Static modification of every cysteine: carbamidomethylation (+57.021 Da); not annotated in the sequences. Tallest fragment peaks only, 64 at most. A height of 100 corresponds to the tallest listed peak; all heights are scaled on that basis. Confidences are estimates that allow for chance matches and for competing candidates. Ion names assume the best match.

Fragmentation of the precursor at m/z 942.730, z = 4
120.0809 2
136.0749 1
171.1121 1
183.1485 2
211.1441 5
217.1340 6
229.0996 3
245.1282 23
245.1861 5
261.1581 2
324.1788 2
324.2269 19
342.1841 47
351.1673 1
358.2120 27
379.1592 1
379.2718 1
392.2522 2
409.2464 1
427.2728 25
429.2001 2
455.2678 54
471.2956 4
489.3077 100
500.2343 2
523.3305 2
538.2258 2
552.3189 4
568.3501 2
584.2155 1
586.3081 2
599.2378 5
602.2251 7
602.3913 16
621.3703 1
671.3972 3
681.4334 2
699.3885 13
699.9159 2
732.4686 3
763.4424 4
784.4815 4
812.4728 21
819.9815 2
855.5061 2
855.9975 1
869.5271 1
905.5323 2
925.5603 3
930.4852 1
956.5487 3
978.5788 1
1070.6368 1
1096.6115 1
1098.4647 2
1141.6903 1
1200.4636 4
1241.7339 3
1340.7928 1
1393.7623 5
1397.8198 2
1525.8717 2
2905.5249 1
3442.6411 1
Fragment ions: 409.2464: y3+ +YVK | 732.4686: y6+ +PLL | 869.5271: y7+ +H | 956.5487: y8+ +S | 1241.7339: y11+ +TAL | 621.3703: y11++ | 1340.7928: y12+ +V | 1397.8198: y13+ +G | 1525.8717: y15+ +GA | 763.4424: y15++ | 819.9815: y16++ +L | 855.5061: y17++ +A | 978.5788: y19++ +FV | 1070.6368: y21++ +AL | 602.2251: b7+ | 1200.4636: b14+ | 538.2258: b7-CH4SO+ | 584.2155: b7-H2O+ | 120.0809: imm F | 136.0749: imm Y
Peptide: M(ox)DGGPGAPGSGDNAPTTEALFVALGAGVTALSHPLLYVK
Estimated confidence: strong, 90%
Modified residues: oxidation on M1 | Molecular formula: C167H263N43O54S | Calculated mass: 3766.8876 Da | Bond coverage: 14 of 38 | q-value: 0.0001 | Organism: Mus musculus | Measured neutral mass: 3766.891 Da | Stretches of unproven order: M1-A7, P8-A14, P15-E18, A19-L20, F21-V22, G25-A26, T29-L31, P34-L36, Y37-K39

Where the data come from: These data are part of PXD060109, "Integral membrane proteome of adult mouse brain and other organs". organism=Mus musculus. Recorded for this sample: genotype: wild type; material: kidney; extract: integral membrane fraction (carbonate-extracted); time: adult. Proteins were proteolysed with trypsin.